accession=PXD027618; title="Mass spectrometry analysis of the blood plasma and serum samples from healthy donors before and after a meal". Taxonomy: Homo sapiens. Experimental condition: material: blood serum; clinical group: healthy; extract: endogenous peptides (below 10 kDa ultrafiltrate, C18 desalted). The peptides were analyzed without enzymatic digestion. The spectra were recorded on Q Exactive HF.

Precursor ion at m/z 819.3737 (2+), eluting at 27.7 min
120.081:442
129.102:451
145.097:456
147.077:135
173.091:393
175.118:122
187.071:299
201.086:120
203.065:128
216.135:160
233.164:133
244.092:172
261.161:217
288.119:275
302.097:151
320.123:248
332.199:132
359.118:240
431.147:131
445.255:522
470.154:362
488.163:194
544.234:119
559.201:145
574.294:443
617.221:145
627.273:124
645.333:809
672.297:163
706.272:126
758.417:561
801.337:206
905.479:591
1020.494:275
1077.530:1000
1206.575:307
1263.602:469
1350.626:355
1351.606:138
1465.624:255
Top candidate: TADSGEGDFLAEGGGVR
Probability correct: 99%
Modified residues: none
Molecular formula: C67H104N20O28
Calculated mass: 1636.7329 Da
Share of listed intensity explained: 76%
Protein match: Fibrinogen alpha chain (FGA, P02671)
Position in protein: 19-35
Protein's organism: Homo sapiens
Measured neutral mass: 1636.733 Da
Peak labels:
120.081:442 "immonium F"
129.102:451 "?"
145.097:456 "a2"
147.077:135 "?"
173.091:393 "b2"
175.118:122 "y1"
187.071:299 "internal AD"
201.086:120 "internal AE"
203.065:128 "internal DS"
216.135:160 "?"
233.164:133 "internal FL-CO"
244.092:172 "internal GEG"
261.161:217 "internal FL"
288.119:275 "b3"
302.097:151 "internal EGD"
320.123:248 "internal GDF"
332.199:132 "internal FLA"
359.118:240 "internal GEGD"
431.147:131 "?"
445.255:522 "y5"
470.154:362 "?"
488.163:194 "?"
544.234:119 "?"
559.201:145 "?"
574.294:443 "y6"
617.221:145 "?"
627.273:124 "?"
645.333:809 "y7"
672.297:163 "?"
706.272:126 "?"
758.417:561 "y8"
801.337:206 "?"
905.479:591 "y9"
1020.494:275 "y10"
1077.530:1000 "y11"
1206.575:307 "y12"
1263.602:469 "y13"
1350.626:355 "y14"
1351.606:138 "?"
1465.624:255 "?"